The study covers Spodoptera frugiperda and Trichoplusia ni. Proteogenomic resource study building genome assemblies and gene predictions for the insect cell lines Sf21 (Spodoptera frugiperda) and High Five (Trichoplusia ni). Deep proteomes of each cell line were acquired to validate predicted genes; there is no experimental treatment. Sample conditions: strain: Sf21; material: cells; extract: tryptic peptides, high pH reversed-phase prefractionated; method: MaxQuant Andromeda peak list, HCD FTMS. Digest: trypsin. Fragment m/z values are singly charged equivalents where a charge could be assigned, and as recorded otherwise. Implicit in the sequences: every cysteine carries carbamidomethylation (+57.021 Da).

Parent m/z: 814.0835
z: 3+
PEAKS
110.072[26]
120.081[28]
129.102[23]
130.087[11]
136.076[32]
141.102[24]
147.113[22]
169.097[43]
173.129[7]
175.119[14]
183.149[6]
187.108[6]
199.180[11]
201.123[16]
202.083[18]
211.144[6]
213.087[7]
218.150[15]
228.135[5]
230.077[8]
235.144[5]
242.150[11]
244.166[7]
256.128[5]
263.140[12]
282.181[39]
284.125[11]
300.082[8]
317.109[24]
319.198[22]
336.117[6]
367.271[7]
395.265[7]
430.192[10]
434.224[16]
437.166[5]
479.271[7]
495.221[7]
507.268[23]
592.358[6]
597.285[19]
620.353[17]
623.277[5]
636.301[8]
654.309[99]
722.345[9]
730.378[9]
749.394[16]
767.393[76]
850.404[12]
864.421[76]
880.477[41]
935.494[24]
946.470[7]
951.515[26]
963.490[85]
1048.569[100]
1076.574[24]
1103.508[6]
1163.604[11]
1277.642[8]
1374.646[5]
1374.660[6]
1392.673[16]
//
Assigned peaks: 1048.569: y10 | 654.309: y6 | 963.490: b8 | 864.421: b7 | 767.393: y7 | 169.097: int(PA) | 880.477: y8 | 282.181: int(PAL) | 136.076: imm(Y) | 951.515: y9 | 110.072: imm(H) | 935.494: a8 | 1076.574: b9 | 141.102: int(PA-CO) | 317.109: int(SND) | 507.268: b4 | 129.102: y1-H2O | 319.198: y3 | 147.113: y1 | 597.285: y5 | 202.083: int(SN) | 620.353: b5 | 1392.673: b12 | 201.123: y2-NH3 | 749.394: b6 | 434.224: y4 | 218.150: y2 | 242.150: b2 | 130.087: y1-NH3 | 284.125: int(DPA) | 1163.604: b10 | 430.192: int(LSND) | 730.378: y14-H2O^2+ | 636.301: y6-H2O | 230.077: int(ND) | 1277.642: b11 | 946.470: b8-NH3 | 479.271: a4 | 495.221: int(HIED) | 213.087: int(DP) | 395.265: int(PALI) | 336.117: int(GYD) | 1374.660: b12-H2O | 592.358: a5 | 437.166: int(GYDT)
Top candidate: IQQHIEDVLSNDPALIGYDTAK, almost certain, 99%
Mods: none | Monoisotopic mass: 2439.2282 Da | Matched intensity: 87% | Cleavages seen: 19 of 21 | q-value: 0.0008 | Measured neutral mass: 2439.229 Da | Residues whose order the peaks leave open: I1-Q2, Q3-H4